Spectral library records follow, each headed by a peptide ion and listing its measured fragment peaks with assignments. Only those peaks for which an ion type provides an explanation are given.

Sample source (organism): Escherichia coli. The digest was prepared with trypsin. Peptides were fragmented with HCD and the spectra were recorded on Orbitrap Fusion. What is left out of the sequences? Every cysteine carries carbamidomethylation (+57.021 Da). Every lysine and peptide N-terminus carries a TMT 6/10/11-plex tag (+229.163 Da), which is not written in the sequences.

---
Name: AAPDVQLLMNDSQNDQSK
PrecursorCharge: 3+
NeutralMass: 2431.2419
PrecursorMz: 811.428
moz: [584.329,683.398,463.313,376.281,924.539,591.372,372.250,820.441,706.398,301.213,1037.623,1035.531,1264.600,574.345,1395.640,273.218]
abundance: [100.0,41.6,34.7,33.9,31.3,30.8,28.5,19.5,18.2,15.2,13.6,12.8,10.7,9.3,7.5,6.8]
ann: ["b4","b5","y2","y1","b7","y3","b2","y5","y4","b1","b8","y7","y9","y3-17","y10","a1"]
Assignment confidence: very strong, 99%

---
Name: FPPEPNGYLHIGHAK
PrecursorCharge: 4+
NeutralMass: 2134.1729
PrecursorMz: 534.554
moz: [377.244,641.398,376.281,700.392,447.318,110.071,446.274,754.482,718.406,670.381,612.858,669.880,212.102,891.540,474.297,672.397,349.249,584.377,251.150,502.816,136.075,661.368,223.155]
abundance: [100.0,39.0,25.0,21.5,19.0,14.6,13.7,13.3,13.3,10.7,10.7,10.1,9.7,9.4,9.4,8.8,8.7,7.3,7.2,7.1,6.8,4.3,4.3]
ann: ["b1","y4","y1","b4","y2","Imm-H","y6^2","y5","y11^2","y10^2 iso1","y9^2","y10^2","PN internal","y6","b2","a4","a1","y3","LH internal","y7^2","Imm-Y","y10-17^2","LH-28 internal"]
Assignment confidence: very strong, 99%

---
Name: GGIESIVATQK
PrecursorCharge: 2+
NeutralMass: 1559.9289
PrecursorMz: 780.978
moz: [376.282,673.377,786.462,586.346,772.472,676.424,885.530,504.341,344.219,775.494,605.388,429.308]
abundance: [100.0,64.1,46.9,43.7,38.2,37.1,36.4,32.2,29.8,29.0,28.7,27.6]
ann: ["y1","b5","b6","b4","precursor-17^2","y4","b7","y2","b2","y5","y3","a3"]
Assignment confidence: very strong, 99%

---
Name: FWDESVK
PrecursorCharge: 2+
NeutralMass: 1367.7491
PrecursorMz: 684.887
moz: [376.281,377.244,678.350,691.424,349.249,120.080,562.381,475.349,159.091]
abundance: [100.0,51.1,39.9,27.3,26.1,24.9,24.2,20.6,19.9]
ann: ["y1","b1","b3","y4","a1","Imm-F","y3","y2","Imm-W"]
Assignment confidence: strong, 95%